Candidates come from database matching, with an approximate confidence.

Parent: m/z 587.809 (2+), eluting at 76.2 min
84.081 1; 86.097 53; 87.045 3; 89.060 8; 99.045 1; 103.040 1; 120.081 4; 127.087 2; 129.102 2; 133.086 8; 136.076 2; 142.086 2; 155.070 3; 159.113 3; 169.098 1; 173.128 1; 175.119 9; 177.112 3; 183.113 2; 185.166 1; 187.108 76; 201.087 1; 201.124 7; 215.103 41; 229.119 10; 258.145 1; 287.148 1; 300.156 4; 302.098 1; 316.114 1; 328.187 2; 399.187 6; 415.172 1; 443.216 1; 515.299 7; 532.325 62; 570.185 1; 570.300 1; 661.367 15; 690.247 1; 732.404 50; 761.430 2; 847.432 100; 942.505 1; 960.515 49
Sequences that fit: {"DVIDAEPFIR": "confident, 99%"}
Formula: C53H83N13O17 | Theoretical neutral mass: 1173.6030 Da | Share of listed intensity explained: 89% | Backbone bonds with an ion: 6 of 9 | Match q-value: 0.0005 | Observed mass: 1173.603 Da
Peak identities:
84.081 1 n/a; 86.097 53 Imm-L/I; 87.045 3 n/a; 89.060 8 n/a; 99.045 1 n/a; 103.040 1 n/a; 120.081 4 Imm-F; 127.087 2 n/a; 129.102 2 n/a; 133.086 8 n/a; 136.076 2 n/a; 142.086 2 n/a; 155.070 3 n/a; 159.113 3 n/a; 169.098 1 n/a; 173.128 1 n/a; 175.119 9 y1; 177.112 3 n/a; 183.113 2 n/a; 185.166 1 n/a; 187.108 76 a2; 201.087 1 int(AE); 201.124 7 int(ID-CO); 215.103 41 b2; 229.119 10 int(ID); 258.145 1 n/a; 287.148 1 n/a; 300.156 4 int(IDA); 302.098 1 n/a; 316.114 1 int(DAE); 328.187 2 b3; 399.187 6 n/a; 415.172 1 n/a; 443.216 1 b4; 515.299 7 y4-NH3; 532.325 62 y4; 570.185 1 n/a; 570.300 1 n/a; 661.367 15 y5; 690.247 1 n/a; 732.404 50 y6; 761.430 2 n/a; 847.432 100 y7; 942.505 1 y8-H2O; 960.515 49 y8

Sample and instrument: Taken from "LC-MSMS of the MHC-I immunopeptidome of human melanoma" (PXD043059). This one is from Homo sapiens. The study maps the MHC class I immunopeptidome of human melanoma to identify tumor antigens for immunotherapy. HLA class I-bound peptides were immunopurified and sequenced by LC-MS/MS, and the peptides were identified against sample-specific databases built from RNA-sequencing. The deposited runs come from several melanoma samples (cell lines or tumor tissues), each injected once or twice, with no treatment groups. Note that the peptides were measured with no protease digestion. Spectrometer: orbitrap.